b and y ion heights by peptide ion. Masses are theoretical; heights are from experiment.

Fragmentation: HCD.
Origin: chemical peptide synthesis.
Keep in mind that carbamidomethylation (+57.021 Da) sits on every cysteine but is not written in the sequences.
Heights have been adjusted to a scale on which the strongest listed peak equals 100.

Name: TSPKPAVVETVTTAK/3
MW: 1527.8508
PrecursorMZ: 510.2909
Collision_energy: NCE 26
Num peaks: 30
147.113 4 y_1
189.087 52 b_2
218.150 6 y_2
260.160 2 y_5++
291.666 1 b_6++
310.684 4 y_6++
319.198 12 y_3
341.200 8 b_7++
375.206 3 y_7++
390.734 6 b_8++
420.245 38 y_4
424.740 10 y_8++
455.256 5 b_9++
505.779 3 b_10++
519.314 26 y_5
558.319 21 y_11++
582.325 16 b_6
620.361 83 y_6
622.366 12 y_12++
670.893 66 y_13++
681.393 90 b_7
714.409 6 y_14++
749.404 100 y_7
780.461 20 b_8
848.472 27 y_8
909.504 8 b_9
947.541 3 y_9
1010.552 2 b_10
1018.578 2 y_10
1115.631 37 y_11

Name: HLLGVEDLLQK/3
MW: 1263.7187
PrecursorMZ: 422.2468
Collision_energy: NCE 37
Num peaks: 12
147.113 63 y_1
251.150 100 b_2
275.171 34 y_2
325.187 12 b_6++
364.234 17 b_3
388.255 38 y_3
421.256 92 b_4
501.340 13 y_4
520.324 34 b_5
616.366 20 y_5
745.409 7 y_6
764.394 12 b_7

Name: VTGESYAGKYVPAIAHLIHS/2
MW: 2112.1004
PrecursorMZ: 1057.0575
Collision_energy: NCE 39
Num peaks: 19
201.123 29 b_2
243.109 100 y_2
258.145 8 b_3
356.193 23 y_3
387.187 9 b_4
469.277 9 y_4
474.219 7 b_5
606.336 18 y_5
637.283 7 b_6
677.373 15 y_6
708.320 6 b_7
893.436 9 b_9
958.547 30 y_9
1056.500 39 b_10
1155.568 24 b_11
1220.679 8 y_11
1323.658 9 b_13
1405.795 6 y_13
1507.779 13 b_15

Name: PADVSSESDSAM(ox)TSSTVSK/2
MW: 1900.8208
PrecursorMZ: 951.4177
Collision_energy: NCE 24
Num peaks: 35
147.113 10 y_1
169.097 18 b_2
234.145 58 y_2
284.124 94 b_3
333.213 17 y_3
383.193 100 b_4
434.261 19 y_4
470.225 52 b_5
521.293 22 y_5
557.257 15 b_6
608.325 23 y_6
686.299 42 b_7
709.373 32 y_7
773.331 15 b_8
809.859 4 y_16++
856.408 25 y_8
867.373 6 y_17++
888.358 38 b_9
902.891 4 y_18++
927.445 25 y_9
975.390 9 b_10
1014.477 44 y_10
1046.427 9 b_11
1129.504 25 y_11
1193.463 9 b_12
1216.536 59 y_12
1294.510 7 b_13
1345.579 26 y_13
1381.542 5 b_14
1432.611 37 y_14
1468.574 4 b_15
1519.643 63 y_15
1618.711 10 y_16
1668.691 6 b_17
1733.738 8 y_17

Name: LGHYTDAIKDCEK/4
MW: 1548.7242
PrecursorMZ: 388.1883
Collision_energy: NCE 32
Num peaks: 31
147.113 23 y_1
154.589 2 b_3++
171.113 1 b_2
227.107 1 y_5+++
276.155 11 y_2
286.645 1 b_5++
308.172 25 b_3
340.158 21 y_5++
344.158 3 b_6++
372.189 1 b_10+++
396.700 15 y_6++
432.218 23 y_7++
436.186 44 y_3
460.547 13 y_11+++
468.547 4 b_12+++
471.235 3 b_4
479.554 18 y_12+++
489.732 17 y_8++
540.255 19 y_9++
551.213 100 y_4
572.283 2 b_5
621.787 22 y_10++
679.308 100 y_5
687.310 5 b_6
690.317 1 y_11++
758.347 9 b_7
792.392 15 y_6
863.429 9 y_7
871.431 1 b_8
978.456 12 y_8
1079.504 5 y_9

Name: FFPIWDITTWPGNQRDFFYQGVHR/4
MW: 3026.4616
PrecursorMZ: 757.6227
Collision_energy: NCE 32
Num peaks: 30
175.119 8 y_1
234.638 1 y_4++
295.144 11 b_2
312.178 2 y_2
380.198 2 y_6++
392.197 3 b_3
411.246 1 y_3
468.268 9 y_4
505.281 1 b_4
574.282 17 y_14+++
596.326 6 y_5
636.308 2 y_15+++
662.831 1 y_10++
691.360 1 b_5
726.860 1 y_11++
759.390 4 y_6
783.882 2 y_12++
806.387 1 b_6
812.392 11 y_13++
860.919 100 y_14++
906.458 2 y_7
911.782 3 y_22+++
919.471 1 b_7
953.958 12 y_15++
1004.482 12 y_16++
1053.526 2 y_8
1055.006 15 y_17++
1111.548 4 y_18++
1169.062 6 y_19++
1262.101 9 y_20++

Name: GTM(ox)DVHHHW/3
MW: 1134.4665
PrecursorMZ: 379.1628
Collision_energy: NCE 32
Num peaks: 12
159.076 25 b_2
205.097 33 y_1
240.111 6 y_3++
308.641 42 y_4++
342.156 100 y_2
358.175 30 y_5++
415.688 26 y_6++
479.215 50 y_3
489.206 31 y_7++
616.274 27 y_4
715.342 7 y_5
830.369 8 y_6

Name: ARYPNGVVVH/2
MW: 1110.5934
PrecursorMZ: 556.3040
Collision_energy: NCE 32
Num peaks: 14
156.077 100 y_1
228.146 1 b_2
255.145 12 y_2
330.167 2 b_6++
354.214 2 y_3
361.203 1 y_7++
379.701 3 b_7++
391.209 1 b_3
429.235 2 b_8++
659.326 6 b_6
721.399 1 y_7
758.394 14 b_7
857.463 21 b_8
956.531 25 b_9

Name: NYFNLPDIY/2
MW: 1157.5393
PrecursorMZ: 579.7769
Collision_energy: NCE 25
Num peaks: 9
182.081 100 y_1
278.114 14 b_2
295.165 14 y_2
425.182 17 b_3
507.245 42 y_4
539.225 17 b_4
652.309 81 b_5
864.389 39 b_7
977.473 24 b_8

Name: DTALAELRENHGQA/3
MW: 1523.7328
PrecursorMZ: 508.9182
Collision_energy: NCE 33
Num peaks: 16
217.082 84 b_2
218.114 12 y_2
275.135 12 y_3
288.119 15 b_3
412.194 9 y_4
435.738 6 b_8++
462.736 29 y_8++
526.237 7 y_5
527.257 21 y_9++
562.776 100 y_10++
619.318 92 y_11++
654.836 90 y_12++
714.367 3 b_7
924.465 6 y_8
1053.507 7 y_9
1124.544 11 y_10

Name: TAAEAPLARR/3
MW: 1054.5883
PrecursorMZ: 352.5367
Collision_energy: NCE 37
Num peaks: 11
173.092 65 b_2
175.119 100 y_1
258.174 2 y_4++
306.701 47 y_5++
342.219 39 y_6++
406.741 8 y_7++
442.259 15 y_8++
477.778 5 y_9++
515.341 10 y_4
612.394 15 y_5
683.431 6 y_6